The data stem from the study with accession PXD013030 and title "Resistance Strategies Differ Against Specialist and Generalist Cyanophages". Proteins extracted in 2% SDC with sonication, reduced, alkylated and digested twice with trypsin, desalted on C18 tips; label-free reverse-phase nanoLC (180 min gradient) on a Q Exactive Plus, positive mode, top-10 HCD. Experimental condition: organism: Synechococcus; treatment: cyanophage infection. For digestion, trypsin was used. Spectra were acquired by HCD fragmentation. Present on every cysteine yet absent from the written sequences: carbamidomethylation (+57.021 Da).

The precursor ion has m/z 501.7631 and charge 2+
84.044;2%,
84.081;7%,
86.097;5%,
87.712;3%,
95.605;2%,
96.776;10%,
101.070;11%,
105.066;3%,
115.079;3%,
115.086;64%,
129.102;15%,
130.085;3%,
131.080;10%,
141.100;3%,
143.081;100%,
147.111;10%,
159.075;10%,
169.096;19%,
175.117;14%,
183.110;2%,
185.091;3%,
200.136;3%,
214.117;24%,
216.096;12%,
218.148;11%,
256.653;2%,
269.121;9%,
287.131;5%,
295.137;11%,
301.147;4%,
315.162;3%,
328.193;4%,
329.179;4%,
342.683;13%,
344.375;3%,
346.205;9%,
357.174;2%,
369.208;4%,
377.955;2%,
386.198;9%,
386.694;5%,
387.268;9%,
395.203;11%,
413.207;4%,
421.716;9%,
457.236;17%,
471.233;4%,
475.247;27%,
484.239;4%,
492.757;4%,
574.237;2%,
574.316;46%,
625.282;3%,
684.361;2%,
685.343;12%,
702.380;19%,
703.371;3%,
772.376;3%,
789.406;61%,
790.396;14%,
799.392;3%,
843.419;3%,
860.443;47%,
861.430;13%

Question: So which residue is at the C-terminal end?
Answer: Lysine (K).

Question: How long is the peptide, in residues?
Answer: 10 amino acid residues.

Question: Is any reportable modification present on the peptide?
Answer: No, none to report.

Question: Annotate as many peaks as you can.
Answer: 147.111 -> y_1 +K | 218.148 -> y_2 +A | 346.205 -> y_3 +Q | 475.247 -> y_4 +E | 574.316 -> y_5 +V | 702.380 -> y_6 +Q | 789.406 -> y_7 +S | 395.203 -> y_7^2 | 860.443 -> y_8 +A | 143.081 -> b_2 +AA | 214.117 -> b_3 +A | 301.147 -> b_4 +S | 129.102 -> y_1-H2O | 130.085 -> y_1-NH3 | 200.136 -> y_2-H2O | 328.193 -> y_3-H2O | 329.179 -> y_3-NH3 | 457.236 -> y_4-H2O | 684.361 -> y_6-H2O | 685.343 -> y_6-NH3 | 342.683 -> y_6-H2O^2 | 772.376 -> y_7-NH3 | 386.198 -> y_7-H2O^2 | 386.694 -> y_7-NH3^2 | 843.419 -> y_8-NH3 | 421.716 -> y_8-H2O^2 | 115.086 -> a_2 | 492.757 -> precursor-H2O^2 | 131.080 -> int AS-CO | 159.075 -> int AS | 216.096 -> int SQ | 269.121 -> int ASQ-H2O | 287.131 -> int ASQ | 315.162 -> int SQV | 357.174 -> int QVE | 84.044 -> imm E-H2O | 84.081 -> imm K-NH3 | 101.070 -> imm Q

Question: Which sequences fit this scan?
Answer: AAASQVEQAK (very strong, 99%)

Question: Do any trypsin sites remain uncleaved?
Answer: None.

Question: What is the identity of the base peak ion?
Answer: m/z 143.081 is b_2: the first 2 residues (AA), charge 1+.

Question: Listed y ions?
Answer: y1, y2, y3, y4, y5, y6, y7 and y8.